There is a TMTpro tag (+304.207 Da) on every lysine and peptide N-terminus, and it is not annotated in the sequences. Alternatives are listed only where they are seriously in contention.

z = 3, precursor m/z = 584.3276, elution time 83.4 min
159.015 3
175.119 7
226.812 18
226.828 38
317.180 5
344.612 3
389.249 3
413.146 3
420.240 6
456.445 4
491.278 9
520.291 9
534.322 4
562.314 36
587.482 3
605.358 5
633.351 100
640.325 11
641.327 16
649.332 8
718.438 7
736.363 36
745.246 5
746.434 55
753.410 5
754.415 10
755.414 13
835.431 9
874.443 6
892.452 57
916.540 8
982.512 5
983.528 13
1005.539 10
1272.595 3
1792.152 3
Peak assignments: 175.119 y1, 389.249 y3, 520.291 y4, 649.332 y5, 736.363 y6, 835.431 y7, 892.452 y8, 1005.539 y9, 420.240 b1, 491.278 b2, 562.314 b3, 633.351 b4, 746.434 b5, 916.540 b7, 874.443 y8-H2O, 534.322 a3, 605.358 a4, 718.438 a5
First choice: DAAALLGVSEMTIR
ID confidence: 99%
Alternative assignments: none
PTMs: only the fixed ones
Elemental formula: C69[13C]7H132N18[15N]2O24S
Matched intensity: 70%
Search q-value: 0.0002
Residues whose order the peaks leave open: T12-I13

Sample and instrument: Digestion enzyme: trypsin. Data acquired on Orbitrap Fusion Lumos.